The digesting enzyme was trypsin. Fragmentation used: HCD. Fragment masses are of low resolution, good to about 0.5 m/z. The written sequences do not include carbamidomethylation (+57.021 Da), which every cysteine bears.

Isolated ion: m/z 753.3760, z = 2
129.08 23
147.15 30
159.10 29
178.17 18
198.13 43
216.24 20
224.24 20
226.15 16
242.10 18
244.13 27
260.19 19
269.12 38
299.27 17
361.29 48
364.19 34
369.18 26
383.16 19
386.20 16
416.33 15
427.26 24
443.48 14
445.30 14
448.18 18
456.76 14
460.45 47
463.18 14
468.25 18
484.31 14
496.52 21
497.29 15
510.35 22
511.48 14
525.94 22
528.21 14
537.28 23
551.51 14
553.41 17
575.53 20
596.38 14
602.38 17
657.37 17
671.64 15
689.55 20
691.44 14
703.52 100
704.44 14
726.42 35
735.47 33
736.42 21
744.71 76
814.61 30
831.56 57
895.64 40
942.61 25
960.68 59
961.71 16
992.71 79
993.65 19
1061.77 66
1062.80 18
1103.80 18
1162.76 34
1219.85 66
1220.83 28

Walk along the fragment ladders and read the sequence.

Precursor: m/z 753.3760; charge: 2+; neutral mass: 1504.737 Da.

y series from the C-terminal end, starting value H2O + H+ (19.018):
y1 147.15: +128.13 = K/Q
y2 260.19: +113.04 = L/I
y3 361.29: +101.10 = T
y4 460.45: +99.16 = V
y5 575.53: +115.08 = D
y ion 703.52: +127.99 = a mass that would fit K/Q, or A + G
y ion 831.56: +128.04 = K/Q
y ion 960.68: +129.12 = E
y ion 1061.77: +101.09 = T
y ion 1162.76: +100.99 = T
y ion 1219.85: +57.09 = G
MH+ - last y ion: 285.89 = an unresolved gap

In the b series, reading runs from the N-terminus and begins at a proton (1.007):
b ion 129.08: +128.07 = a mass that would fit K/Q, or A + G
b ion 216.24: +87.16 = S
b ion 445.30: +229.06 = a mass that would fit D + N, or K/Q + T

From b 216.24, y 1219.85 and the neutral mass: 70.66 = A

Result: (128.07 Da)SAGTTE(K/Q)(127.99 Da)DVTL(K/Q), incomplete where a mass is shown. L = Leu or Ile.

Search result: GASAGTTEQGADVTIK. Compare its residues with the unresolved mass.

GA accounts for the 128.07 gap (calc. 128.059).
GA accounts for the 127.99 gap (calc. 128.059).
Peptide mass: 1504.737 Da (calculated).

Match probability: 99%
Peak assignments: 129.08 (b2); 147.15 (y1); 198.13 (b3-18); 216.24 (b3); 260.19 (y2); 269.12 (b4-18); 361.29 (y3); 416.33 (y8(2+)); 427.26 (b6-18); 443.48 (y4-17); 445.30 (b6); 460.45 (y4); 575.53 (y5); 657.37 (b8-18); 689.55 (y14(2+)); 703.52 (y7); 704.44 (y7 isotope); 744.71 (parent-18(2+)); 814.61 (y8-17); 831.56 (y8); 942.61 (y9-18); 960.68 (y9); 961.71 (y9 isotope); 1061.77 (y10); 1062.80 (y10 isotope); 1162.76 (y11); 1219.85 (y12); 1220.83 (y12 isotope)